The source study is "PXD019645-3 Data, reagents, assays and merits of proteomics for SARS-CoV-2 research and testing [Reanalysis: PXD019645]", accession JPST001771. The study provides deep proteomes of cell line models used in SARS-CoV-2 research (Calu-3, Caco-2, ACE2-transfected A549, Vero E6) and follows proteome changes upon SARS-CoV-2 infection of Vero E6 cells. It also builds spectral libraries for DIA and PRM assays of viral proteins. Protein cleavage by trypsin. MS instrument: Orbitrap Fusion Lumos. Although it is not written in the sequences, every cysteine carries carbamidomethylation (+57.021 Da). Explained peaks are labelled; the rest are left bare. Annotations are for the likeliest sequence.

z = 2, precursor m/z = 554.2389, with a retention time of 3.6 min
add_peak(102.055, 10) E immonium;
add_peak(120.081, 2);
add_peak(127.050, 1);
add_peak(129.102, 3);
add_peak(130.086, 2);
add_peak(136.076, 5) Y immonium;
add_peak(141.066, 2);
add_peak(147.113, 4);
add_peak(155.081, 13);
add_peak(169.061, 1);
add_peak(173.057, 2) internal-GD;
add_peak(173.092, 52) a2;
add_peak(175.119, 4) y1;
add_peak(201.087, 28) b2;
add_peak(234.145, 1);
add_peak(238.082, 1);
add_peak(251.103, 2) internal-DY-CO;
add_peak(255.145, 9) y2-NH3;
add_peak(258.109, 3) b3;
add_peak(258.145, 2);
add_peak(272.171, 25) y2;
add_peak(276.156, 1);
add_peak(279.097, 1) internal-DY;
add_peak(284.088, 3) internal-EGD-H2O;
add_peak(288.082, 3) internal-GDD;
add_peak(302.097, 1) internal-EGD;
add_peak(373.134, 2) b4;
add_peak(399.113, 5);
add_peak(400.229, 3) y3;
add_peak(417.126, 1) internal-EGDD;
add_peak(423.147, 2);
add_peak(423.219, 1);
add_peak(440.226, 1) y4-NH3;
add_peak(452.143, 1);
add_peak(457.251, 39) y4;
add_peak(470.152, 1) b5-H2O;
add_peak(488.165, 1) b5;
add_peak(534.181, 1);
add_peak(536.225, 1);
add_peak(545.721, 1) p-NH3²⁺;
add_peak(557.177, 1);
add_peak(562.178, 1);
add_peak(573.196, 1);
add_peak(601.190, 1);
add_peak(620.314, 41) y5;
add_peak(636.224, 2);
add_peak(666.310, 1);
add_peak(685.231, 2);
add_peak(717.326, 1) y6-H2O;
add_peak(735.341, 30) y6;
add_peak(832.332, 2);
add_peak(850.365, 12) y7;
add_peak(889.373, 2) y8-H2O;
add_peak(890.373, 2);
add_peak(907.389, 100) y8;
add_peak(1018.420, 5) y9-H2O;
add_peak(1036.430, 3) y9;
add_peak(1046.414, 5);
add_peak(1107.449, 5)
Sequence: AEGDDYGQPR
Certainty: 99%
Runners-up: nothing close
Modifications: none
Calculated mass: 1106.4629 Da
Explained intensity: 85%
Measured neutral mass: 1106.463 Da